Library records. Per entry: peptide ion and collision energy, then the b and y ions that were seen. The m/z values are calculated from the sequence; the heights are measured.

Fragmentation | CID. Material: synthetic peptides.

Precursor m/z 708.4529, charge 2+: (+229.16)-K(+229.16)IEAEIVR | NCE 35
[274.187,2%] y2
[358.701,1%] y6²⁺
[387.271,42%] y3
[415.243,10%] y7²⁺
[450.800,5%] b4²⁺
[515.321,44%] b5²⁺
[516.314,13%] y4
[571.863,64%] b6²⁺
[587.428,100%] b1
[621.397,59%] b7²⁺
[716.394,8%] y6
[829.555,74%] b3
[900.592,8%] b4
[1029.635,56%] b5
[1142.719,22%] b6
[1241.787,47%] b7

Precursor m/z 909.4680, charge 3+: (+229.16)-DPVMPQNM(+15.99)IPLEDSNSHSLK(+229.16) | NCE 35
[345.197,25%] b1
[357.229,3%] y4²⁺
[376.276,25%] y1
[442.250,6%] b2
[457.766,6%] y6²⁺
[489.360,17%] y2
[501.283,19%] y7²⁺
[541.318,28%] b3
[558.796,14%] y8²⁺
[576.392,28%] y3
[623.317,11%] y9²⁺
[672.359,100%] b4
[679.859,3%] y10²⁺
[713.451,17%] y4
[728.386,81%] y11²⁺
[769.412,3%] b5
[784.928,25%] y12²⁺
[800.483,17%] y5
[858.445,11%] y13²⁺
[897.470,47%] b6
[914.526,3%] y6
[979.496,3%] y15²⁺
[1001.558,17%] y7
[1011.513,11%] b7
[1028.023,36%] y16²⁺
[1076.006,6%] b17²⁺
[1093.543,14%] y17²⁺
[1116.585,19%] y8
[1119.522,11%] b18²⁺
[1143.077,25%] y18²⁺
[1158.548,19%] b8
[1176.064,19%] b19²⁺
[1191.603,53%] y19²⁺
[1245.627,11%] y9
[1271.633,47%] b9
[1358.711,6%] y10
[1455.764,75%] y11
[1568.848,6%] y12
[1725.839,6%] b13

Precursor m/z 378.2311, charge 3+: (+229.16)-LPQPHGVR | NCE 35
[166.108,1%] y3²⁺
[175.119,6%] y1
[234.638,19%] y4²⁺
[274.187,32%] y2
[283.164,67%] y5²⁺
[331.209,70%] y3
[343.254,60%] b1
[395.720,9%] y7²⁺
[401.742,19%] b5²⁺
[430.253,7%] b6²⁺
[440.307,6%] b2
[468.268,37%] y4
[479.787,5%] b7²⁺
[565.320,100%] y5
[568.366,95%] b3